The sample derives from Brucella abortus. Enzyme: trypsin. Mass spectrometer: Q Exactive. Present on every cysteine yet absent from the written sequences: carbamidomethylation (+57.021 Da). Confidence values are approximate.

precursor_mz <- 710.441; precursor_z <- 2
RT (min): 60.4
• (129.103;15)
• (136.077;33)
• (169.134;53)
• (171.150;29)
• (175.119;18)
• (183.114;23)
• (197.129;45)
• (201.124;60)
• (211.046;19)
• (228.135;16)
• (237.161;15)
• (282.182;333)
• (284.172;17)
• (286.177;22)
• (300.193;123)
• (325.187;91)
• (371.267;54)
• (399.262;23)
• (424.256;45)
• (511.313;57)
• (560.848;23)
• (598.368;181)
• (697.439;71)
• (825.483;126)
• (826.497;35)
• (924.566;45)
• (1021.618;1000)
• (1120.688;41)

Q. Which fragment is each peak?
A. 175.12 y1 +R | 598.37 y6 | 697.44 y7 +V | 924.57 y9 +VQ | 1021.62 y10 +P | 511.31 y10^2 | 1120.69 y11 +V | 560.85 y11^2 | 201.12 b2 +LS | 300.19 b3 +V | 399.26 b4 +V | 183.11 b2-H2O | 282.18 b3-H2O | 371.27 a4 | 169.13 internal VP-CO | 197.13 internal VP | 228.14 internal VQ | 286.18 internal SVV | 325.19 internal PVQ | 424.26 internal VPVQ

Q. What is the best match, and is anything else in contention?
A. LSVVPVQVPALAAR (very high)